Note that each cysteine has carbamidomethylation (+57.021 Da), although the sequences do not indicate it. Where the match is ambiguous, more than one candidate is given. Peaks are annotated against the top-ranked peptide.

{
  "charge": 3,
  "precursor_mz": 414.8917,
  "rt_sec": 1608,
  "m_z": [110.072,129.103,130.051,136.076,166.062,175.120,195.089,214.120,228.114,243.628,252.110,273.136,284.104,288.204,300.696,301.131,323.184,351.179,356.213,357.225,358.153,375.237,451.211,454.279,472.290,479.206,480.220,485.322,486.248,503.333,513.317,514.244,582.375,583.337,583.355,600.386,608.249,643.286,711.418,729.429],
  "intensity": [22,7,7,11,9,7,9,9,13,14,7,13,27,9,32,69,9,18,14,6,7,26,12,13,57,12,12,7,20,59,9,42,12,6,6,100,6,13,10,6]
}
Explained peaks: [(110.072, "imm H"), (129.103, "y1-H2O"), (136.076, "imm Y"), (195.089, "HG internal"), (214.120, "GGV internal"), (252.110, "HGG internal"), (273.136, "a2"), (300.696, "y5(2+)"), (301.131, "b2"), (351.179, "HGGV internal"), (356.213, "y6-H2O(2+)"), (357.225, "SLR internal"), (358.153, "b3"), (454.279, "PSLR internal"), (485.322, "y4-H2O"), (486.248, "a5"), (503.333, "y4"), (514.244, "b5"), (582.375, "y5-H2O"), (583.355, "y5-NH3"), (600.386, "y5"), (643.286, "b6"), (711.418, "y6-H2O"), (729.429, "y6")]
Assignment: YHGGVEPSLRK
Estimated confidence: 0.98
Could also be: none
Modified residues: none | Formula: C55H87N17O16 | Theoretical neutral mass: 1241.6517 Da | Error: +1.3 ppm | Share of listed intensity explained: 68% | Protein: TBC1 domain family member 25 (TBC1D25, Q3MII6) | Location: 225-235 | Taxon: Homo sapiens | Measured neutral mass: 1241.653 Da | Order not fixed by the main ion series: Y1-H2, G4-V5, S8-K11

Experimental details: The sample material stems from Homo sapiens. Which fragmentation method? HCD.